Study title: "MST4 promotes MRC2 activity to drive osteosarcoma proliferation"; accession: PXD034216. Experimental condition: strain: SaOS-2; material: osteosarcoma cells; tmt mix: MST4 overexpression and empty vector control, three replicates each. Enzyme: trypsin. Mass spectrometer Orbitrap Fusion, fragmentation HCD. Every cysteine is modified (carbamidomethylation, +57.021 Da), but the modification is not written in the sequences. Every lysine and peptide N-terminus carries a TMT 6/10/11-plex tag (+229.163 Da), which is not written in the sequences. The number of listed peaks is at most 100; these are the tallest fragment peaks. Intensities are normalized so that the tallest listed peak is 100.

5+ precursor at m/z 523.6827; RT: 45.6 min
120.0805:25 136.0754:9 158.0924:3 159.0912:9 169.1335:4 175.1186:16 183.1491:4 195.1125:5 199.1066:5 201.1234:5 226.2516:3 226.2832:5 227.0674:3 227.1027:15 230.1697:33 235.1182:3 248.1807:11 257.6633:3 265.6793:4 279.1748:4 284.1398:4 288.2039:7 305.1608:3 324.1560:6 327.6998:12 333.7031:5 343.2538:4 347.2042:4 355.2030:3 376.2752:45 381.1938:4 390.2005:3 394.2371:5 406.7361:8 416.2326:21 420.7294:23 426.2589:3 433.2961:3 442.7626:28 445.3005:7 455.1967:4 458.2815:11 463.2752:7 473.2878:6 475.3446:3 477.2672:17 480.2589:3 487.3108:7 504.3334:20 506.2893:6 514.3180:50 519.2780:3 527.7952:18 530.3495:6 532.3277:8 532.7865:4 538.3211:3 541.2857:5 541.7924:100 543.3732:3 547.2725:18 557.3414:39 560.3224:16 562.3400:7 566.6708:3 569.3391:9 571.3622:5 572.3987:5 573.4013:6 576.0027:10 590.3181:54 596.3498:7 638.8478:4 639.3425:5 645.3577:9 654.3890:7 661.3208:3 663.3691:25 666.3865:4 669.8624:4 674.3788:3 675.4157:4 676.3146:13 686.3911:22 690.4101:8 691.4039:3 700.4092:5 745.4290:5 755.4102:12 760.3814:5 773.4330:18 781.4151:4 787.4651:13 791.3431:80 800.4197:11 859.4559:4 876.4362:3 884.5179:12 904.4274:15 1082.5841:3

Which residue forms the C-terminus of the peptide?
Lysine (K)

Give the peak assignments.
[(376.2752, "y1"), (504.3334, "y2"), (690.4101, "y3"), (787.4651, "y4"), (394.2371, "y4^2"), (884.5179, "y5"), (442.7626, "y5^2"), (669.8624, "y9^2"), (420.7294, "b6^2"), (477.2672, "b7^2"), (1082.5841, "b8"), (541.7924, "b8^2"), (590.3181, "b9^2"), (638.8478, "b10^2"), (800.4197, "b13^2"), (487.3108, "y2-NH3"), (347.2042, "b5-H2O^2"), (532.7865, "b8-H2O^2"), (324.1560, "internal-EPP"), (381.1938, "internal-PPW"), (455.1967, "internal-PPEM"), (159.0912, "immonium W"), (230.1697, "intact tag")]

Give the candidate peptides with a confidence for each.
- GGRPNEIEPPPPEMPPWQK (prob. 99%)

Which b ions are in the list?
b6, b7, b8, b9, b10 and b13.

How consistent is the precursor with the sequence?
Theory gives m/z 523.6829; the error is then -0.3 ppm.

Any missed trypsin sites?
The peptide contains none.